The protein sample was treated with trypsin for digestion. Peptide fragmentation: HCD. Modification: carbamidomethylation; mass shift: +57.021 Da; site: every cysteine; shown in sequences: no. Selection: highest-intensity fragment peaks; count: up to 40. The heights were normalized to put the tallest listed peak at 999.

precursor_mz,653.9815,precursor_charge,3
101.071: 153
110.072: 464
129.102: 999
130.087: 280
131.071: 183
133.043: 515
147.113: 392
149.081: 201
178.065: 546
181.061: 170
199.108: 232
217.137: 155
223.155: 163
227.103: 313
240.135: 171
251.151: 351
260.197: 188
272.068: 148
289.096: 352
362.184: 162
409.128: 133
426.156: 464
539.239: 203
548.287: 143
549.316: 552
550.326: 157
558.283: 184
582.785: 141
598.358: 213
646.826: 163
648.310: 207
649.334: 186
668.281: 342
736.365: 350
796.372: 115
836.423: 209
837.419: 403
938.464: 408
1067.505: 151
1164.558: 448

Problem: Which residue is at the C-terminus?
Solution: Lysine [K].

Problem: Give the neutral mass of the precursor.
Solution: Multiplying (m/z − 1.00728) by 3 gives a neutral mass of 1958.923 Da.

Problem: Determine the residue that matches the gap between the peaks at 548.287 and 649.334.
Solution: With a residue mass of 101.048, threonine (T) matches the gap of 101.047.

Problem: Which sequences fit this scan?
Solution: CQHLEKPETTSTCQLK
Confidence in the match: 0.99

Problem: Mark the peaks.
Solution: y1 147.113, y2 260.197, y4 548.287, y5 649.334, y6 736.365, y7 837.419, y8 938.464, y9 1067.505, y10 1164.558, y10++ 582.785, y11++ 646.826, y14++ 836.423, b2 289.096, b3 426.156, b4 539.239, b5 668.281, b6 796.372, y1-H2O 129.102, y1-NH3 130.087, b2-NH3 272.068, b3-NH3 409.128, a1 133.043, precursor-NH3+++ 648.310, int(PE-CO) 199.108, int(HL-CO) 223.155, int(PE) 227.103, int(HL) 251.151, immonium Q 101.071, immonium H 110.072

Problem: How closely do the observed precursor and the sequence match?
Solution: A theoretical m/z of 653.9803 puts the error at +1.9 ppm.